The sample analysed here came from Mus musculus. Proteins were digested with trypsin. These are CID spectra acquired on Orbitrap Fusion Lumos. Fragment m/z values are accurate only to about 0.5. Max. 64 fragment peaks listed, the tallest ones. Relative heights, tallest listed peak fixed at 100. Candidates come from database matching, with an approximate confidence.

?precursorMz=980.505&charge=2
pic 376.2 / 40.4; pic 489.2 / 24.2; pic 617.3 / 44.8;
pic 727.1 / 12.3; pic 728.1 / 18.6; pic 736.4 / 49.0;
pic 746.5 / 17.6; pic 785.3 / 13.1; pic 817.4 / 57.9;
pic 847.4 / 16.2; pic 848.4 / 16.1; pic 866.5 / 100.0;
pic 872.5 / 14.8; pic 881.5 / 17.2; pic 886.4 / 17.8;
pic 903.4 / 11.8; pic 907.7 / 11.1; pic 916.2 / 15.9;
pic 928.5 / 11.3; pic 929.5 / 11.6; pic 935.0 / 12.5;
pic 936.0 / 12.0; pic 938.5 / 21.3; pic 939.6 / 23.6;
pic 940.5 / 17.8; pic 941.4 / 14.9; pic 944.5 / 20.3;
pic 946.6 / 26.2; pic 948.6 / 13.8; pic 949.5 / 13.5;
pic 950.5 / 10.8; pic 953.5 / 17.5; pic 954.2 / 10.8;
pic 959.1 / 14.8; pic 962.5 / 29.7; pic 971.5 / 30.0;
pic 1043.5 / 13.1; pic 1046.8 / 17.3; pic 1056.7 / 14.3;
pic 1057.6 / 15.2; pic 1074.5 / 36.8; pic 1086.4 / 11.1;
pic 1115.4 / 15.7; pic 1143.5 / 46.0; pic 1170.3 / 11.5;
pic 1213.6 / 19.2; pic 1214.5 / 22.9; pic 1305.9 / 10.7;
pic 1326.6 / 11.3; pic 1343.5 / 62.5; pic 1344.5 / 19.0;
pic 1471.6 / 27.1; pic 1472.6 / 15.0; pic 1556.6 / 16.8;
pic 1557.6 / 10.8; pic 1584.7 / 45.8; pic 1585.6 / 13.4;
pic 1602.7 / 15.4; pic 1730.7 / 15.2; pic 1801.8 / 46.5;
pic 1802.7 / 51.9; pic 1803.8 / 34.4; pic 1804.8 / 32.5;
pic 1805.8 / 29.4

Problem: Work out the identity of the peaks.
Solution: 376.2: y1+, 489.2: y2+ or b4+, 617.3: y3+, 736.4: y10++ or b12++, 746.5: y4+, 817.4: y5+, 866.5: y12++, 886.4: b7+, 928.5: y6-H2O+, 929.5: y6-NH3+, 946.6: y6+, 971.5: precursor-H2O++, 1074.5: y7+, 1115.4: a9+, 1143.5: b9+, 1213.6: y8-NH3+, 1214.5: b10+, 1326.6: y9-NH3+ or b11-NH3+, 1343.5: b11+, 1344.5: b11+ isotope, 1471.6: b12+, 1472.6: b12+ isotope, 1556.6: a13+, 1584.7: b13+, 1585.6: b13+ isotope

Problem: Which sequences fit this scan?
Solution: (+42.01)-GEMEQLRQEAEQLK(+229.16)
Probability: 99%